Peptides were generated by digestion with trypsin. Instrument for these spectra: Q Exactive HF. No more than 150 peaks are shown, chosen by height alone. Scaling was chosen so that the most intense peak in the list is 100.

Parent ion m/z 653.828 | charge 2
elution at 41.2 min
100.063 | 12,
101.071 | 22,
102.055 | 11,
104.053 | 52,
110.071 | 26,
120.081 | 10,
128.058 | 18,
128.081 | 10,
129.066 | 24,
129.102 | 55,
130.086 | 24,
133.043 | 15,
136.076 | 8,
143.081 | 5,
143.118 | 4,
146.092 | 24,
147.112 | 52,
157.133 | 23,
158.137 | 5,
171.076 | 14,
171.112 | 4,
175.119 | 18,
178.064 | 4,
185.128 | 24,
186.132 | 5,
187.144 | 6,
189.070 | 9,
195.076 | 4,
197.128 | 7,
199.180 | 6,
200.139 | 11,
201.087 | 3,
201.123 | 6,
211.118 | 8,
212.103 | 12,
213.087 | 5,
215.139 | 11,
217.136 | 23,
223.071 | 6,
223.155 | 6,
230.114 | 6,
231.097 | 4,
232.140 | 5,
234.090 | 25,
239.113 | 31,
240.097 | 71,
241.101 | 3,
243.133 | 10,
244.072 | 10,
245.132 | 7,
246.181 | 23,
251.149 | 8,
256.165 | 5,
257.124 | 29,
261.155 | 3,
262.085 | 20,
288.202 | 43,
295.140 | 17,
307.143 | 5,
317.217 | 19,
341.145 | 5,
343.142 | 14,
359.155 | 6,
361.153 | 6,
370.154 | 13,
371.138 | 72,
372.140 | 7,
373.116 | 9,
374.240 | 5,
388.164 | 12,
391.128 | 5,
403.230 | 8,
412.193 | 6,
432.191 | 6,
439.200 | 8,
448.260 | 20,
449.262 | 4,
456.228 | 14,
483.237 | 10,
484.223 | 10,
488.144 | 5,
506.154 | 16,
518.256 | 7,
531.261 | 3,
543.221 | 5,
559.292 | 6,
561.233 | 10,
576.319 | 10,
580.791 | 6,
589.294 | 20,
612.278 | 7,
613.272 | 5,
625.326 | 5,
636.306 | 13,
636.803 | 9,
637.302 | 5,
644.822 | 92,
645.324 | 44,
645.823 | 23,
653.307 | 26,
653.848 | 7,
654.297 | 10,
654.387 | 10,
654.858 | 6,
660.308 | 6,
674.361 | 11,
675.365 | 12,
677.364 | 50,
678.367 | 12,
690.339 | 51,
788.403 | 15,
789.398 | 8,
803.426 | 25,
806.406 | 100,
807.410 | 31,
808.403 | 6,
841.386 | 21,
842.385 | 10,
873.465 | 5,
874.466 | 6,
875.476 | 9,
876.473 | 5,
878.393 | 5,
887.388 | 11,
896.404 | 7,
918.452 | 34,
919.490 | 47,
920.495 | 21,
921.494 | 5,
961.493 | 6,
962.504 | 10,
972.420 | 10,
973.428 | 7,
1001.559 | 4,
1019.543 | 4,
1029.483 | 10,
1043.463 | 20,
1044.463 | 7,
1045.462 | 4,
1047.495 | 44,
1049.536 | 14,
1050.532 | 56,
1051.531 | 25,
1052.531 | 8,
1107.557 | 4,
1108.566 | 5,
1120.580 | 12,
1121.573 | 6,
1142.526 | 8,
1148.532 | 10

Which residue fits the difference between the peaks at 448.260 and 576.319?
The distance between the peaks is 128.059, which fits the residue mass of glutamine (Q), 128.059.

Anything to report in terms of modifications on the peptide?
No, none to report.

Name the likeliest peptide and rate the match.
QQMIETQMAVK (confidence 0.99)

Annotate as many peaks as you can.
{"101.07": "a(1)", "102.06": "imm. E", "104.05": "imm. M", "129.10": "y(1)-H2O", "130.09": "y(1)-NH3", "143.12": "internal AV-CO", "147.11": "y(1)", "171.11": "internal AV", "212.10": "internal TQ-H2O", "213.09": "internal ET-H2O", "215.14": "internal IE-CO", "217.14": "internal MI-CO", "230.11": "internal TQ", "231.10": "internal ET", "239.11": "b(2)-H2O", "240.10": "b(2)-NH3", "241.10": "b(2)-NH3 M+1", "243.13": "internal IE", "245.13": "internal MI", "246.18": "y(2)", "257.12": "b(2)", "317.22": "y(3)", "341.15": "internal ETQ-H2O", "343.14": "internal TQM-H2O", "359.16": "internal ETQ", "361.15": "internal TQM", "370.15": "b(3)-H2O", "371.14": "b(3)-NH3", "372.14": "b(3)-NH3 M+1", "388.16": "b(3)", "432.19": "internal TQMA", "448.26": "y(4)", "449.26": "y(4) M+1", "483.24": "b(4)-H2O", "484.22": "b(4)-NH3", "559.29": "y(5)-NH3", "576.32": "y(5)", "580.79": "y(10)-H2O^2+", "612.28": "b(5)-H2O", "644.82": "precursor-H2O^2+", "645.32": "precursor-H2O^2+ M+1", "645.82": "precursor-H2O^2+ M+2", "677.36": "y(6)", "678.37": "y(6) M+1", "788.40": "y(7)-H2O", "806.41": "y(7)", "807.41": "y(7) M+1", "841.39": "b(7)-H2O", "842.39": "b(7)-H2O M+1", "919.49": "y(8)", "920.50": "y(8) M+1", "921.49": "y(8) M+2", "972.42": "b(8)-H2O", "973.43": "b(8)-H2O M+1", "1043.46": "b(9)-H2O", "1044.46": "b(9)-H2O M+1", "1045.46": "b(9)-H2O M+2", "1050.53": "y(9)", "1051.53": "y(9) M+1", "1052.53": "y(9) M+2", "1142.53": "b(10)-H2O"}
Further peaks fit a co-eluting peptide: C[Carbamidomethyl]TEDLTADDLR (2+, m/z 654.79): y(1) 175.12, b(2) 262.09, y(2) 288.20, b(3) 391.13, y(3) 403.23, b(4) 506.15, y(4) 518.26, y(5) 589.29, y(6) 690.34, y(7) 803.43, y(8) 918.45, y(9) 1047.50